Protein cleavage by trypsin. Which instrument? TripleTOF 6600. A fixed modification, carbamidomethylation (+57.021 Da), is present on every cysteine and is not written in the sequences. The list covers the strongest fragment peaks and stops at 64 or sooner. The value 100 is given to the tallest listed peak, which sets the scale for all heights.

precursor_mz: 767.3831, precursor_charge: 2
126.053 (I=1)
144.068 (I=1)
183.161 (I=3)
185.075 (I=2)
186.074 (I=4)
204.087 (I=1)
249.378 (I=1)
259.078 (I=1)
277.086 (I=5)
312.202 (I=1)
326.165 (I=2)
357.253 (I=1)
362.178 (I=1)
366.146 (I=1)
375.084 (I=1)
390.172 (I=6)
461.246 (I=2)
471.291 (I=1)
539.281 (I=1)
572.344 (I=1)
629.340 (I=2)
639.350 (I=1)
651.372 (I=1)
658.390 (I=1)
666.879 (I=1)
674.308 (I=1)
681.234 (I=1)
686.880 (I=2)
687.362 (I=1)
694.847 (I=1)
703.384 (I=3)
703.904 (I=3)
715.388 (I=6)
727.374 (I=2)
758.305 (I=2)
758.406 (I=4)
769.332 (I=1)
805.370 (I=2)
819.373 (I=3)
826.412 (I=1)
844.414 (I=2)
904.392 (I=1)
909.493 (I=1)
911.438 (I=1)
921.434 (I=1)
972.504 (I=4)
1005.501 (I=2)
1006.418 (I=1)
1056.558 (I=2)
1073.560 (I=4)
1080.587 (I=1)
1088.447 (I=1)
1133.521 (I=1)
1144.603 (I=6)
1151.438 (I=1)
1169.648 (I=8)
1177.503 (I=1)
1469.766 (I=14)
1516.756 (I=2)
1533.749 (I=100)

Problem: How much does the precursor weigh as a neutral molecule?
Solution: The value is 1532.752 Da, the product of (m/z − 1.00728) and 2.

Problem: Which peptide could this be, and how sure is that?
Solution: M[+15.9949]EIATKEPM[+15.9949]NPIK, probability 99%

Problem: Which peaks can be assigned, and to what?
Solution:
259.078,b_2-H2O+
277.086,b_2+
357.253,y_3+
362.178,a_3+
390.172,b_3+
471.291,y_4+
629.340,y_11++
715.388,y_6+
826.412,y_7-H2O+
844.414,y_7+
972.504,y_8+
1056.558,y_9-NH3+
1073.560,y_9+
1144.603,y_10+
1177.503,b_10+

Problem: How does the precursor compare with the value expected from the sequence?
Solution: Computed m/z 767.3862, giving -4.0 ppm error.

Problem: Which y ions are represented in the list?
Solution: y3, y4, y6, y7, y8, y9, y10 and y11.

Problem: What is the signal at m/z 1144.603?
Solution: The ion y_10+ gives the peak at m/z 1144.603; it corresponds to the last 10 residues (ATKEPMNPIK), charge 1+.